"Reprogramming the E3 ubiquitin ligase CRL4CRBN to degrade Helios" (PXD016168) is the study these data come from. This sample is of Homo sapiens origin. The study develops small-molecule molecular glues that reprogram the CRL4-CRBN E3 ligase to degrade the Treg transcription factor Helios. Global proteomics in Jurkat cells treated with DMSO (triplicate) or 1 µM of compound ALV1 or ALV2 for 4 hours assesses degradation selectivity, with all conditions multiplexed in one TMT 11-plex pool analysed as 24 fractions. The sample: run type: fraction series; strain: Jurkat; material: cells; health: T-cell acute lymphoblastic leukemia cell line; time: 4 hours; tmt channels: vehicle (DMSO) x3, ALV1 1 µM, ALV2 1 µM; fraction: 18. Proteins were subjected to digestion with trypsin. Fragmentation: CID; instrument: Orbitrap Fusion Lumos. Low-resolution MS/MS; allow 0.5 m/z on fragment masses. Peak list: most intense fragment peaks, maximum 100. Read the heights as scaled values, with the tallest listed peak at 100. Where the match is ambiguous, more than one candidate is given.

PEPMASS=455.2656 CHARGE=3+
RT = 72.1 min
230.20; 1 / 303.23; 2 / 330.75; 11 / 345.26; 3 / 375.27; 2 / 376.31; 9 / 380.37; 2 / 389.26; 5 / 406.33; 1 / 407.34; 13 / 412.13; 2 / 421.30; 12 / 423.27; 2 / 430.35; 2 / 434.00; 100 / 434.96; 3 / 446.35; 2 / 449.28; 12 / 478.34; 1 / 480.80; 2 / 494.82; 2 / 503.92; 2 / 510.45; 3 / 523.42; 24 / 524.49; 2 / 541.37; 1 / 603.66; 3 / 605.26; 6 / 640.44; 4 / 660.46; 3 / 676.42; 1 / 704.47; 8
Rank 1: (+229.16)-DIM(+15.99)VHFK(+229.16) (very strong)
Modifications: a TMT 6/10/11-plex tag on the N-terminus, oxidation on M3 and a TMT 6/10/11-plex tag on K7
Elemental formula: C57[13C]8H104N12[15N]2O15S
Share of listed intensity explained: 39%
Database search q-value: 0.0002
Precursor neutral mass: 1362.775 Da
Residues the ladder does not order: I2-M3
Assigned peaks:
ion	m/z
y3++	330.75
b1	345.26
y1	376.31
b5++	421.30
p-H2O+++	449.28
b6++	494.82
y6++	510.45
y2	523.42
y2 isotope	524.49
b3	605.26
y3	660.46
b4	704.47